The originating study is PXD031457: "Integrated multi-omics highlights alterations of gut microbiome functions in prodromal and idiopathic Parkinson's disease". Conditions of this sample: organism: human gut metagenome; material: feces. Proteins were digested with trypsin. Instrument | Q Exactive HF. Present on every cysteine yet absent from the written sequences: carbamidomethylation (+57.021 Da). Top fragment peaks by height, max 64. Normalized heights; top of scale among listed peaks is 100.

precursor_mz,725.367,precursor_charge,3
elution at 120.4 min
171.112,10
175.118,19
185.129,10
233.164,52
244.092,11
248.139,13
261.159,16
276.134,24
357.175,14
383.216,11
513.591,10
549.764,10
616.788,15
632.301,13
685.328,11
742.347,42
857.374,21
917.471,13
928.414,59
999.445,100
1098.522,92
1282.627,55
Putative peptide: IFQFGDAIAIVAADTEEHAR (good)
Modifications: none
Elemental formula: C97H148N26O31
Calculated monoisotopic mass: 2173.0804 Da
Intensity explained: 90%
Neutral mass: 2173.079 Da
Assigned peaks: y9 = 999.445; y10 = 1098.522; y8 = 928.414; y12 = 1282.627; a2 = 233.164; y6 = 742.347; FQ internal = 276.134; y7 = 857.374; y1 = 175.118; b2 = 261.159; GDAI internal = 357.175; FQ-28 internal = 248.139; GDA internal = 244.092; y3 = 383.216; VA internal = 171.112; AI internal = 185.129; y10^2+ = 549.764